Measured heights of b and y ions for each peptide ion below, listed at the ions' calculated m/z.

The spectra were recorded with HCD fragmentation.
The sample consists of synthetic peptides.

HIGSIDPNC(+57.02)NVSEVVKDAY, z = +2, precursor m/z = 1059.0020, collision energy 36
251.150: 100 b2
395.204: 13 b4
496.240: 47 y4
604.280: 20 b11^2+
623.315: 84 b6
834.410: 16 b8
994.441: 15 b9
1108.484: 25 b10
1207.552: 20 b11
1423.627: 22 b13
1494.689: 16 y13

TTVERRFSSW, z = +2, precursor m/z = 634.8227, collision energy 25
203.103: 11 b2
205.097: 20 y1
292.129: 18 y2
372.212: 5 b6^2+
419.720: 100 y6^2+
431.214: 6 b4
445.746: 5 b7^2+
489.262: 7 b8^2+
532.778: 16 b9^2+
533.775: 6 y8^2+
587.315: 5 b5
682.331: 7 y5
838.432: 3 y6

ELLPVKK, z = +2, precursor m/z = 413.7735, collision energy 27
147.113: 6 y1
236.168: 11 y4^2+
243.134: 21 b2
275.208: 17 y2
292.710: 9 y5^2+
349.252: 1 y6^2+
356.218: 1 b3
374.276: 5 y3
471.329: 100 y4
584.413: 28 y5
680.434: 2 b6
697.497: 2 y6

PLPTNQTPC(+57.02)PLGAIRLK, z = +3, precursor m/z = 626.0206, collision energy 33
147.113: 25 y1
211.144: 64 b2
260.197: 11 y2
416.298: 8 y3
434.292: 42 y8^2+
514.308: 6 y9^2+
529.382: 7 y4
562.834: 13 y10^2+
600.419: 15 y5
613.358: 5 y11^2+
651.346: 19 b6
657.441: 100 y6
734.409: 24 y13^2+
752.394: 31 b7
770.525: 14 y7
833.459: 61 y15^2+
867.577: 95 y8
1009.477: 15 b9
1027.608: 12 y9
1124.661: 43 y10
1225.708: 7 y11

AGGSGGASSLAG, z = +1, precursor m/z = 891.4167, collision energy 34
129.066: 13 b2
147.076: 13 y2
186.087: 32 b3
260.160: 14 y3
273.119: 100 b4
330.141: 52 b5
347.193: 3 y4
387.162: 92 b6
434.225: 5 y5
458.199: 96 b7
505.262: 3 y6
545.231: 41 b8
619.305: 2 y8
632.263: 27 b9
706.337: 2 y9
745.348: 20 b10
763.358: 2 y10
816.385: 9 b11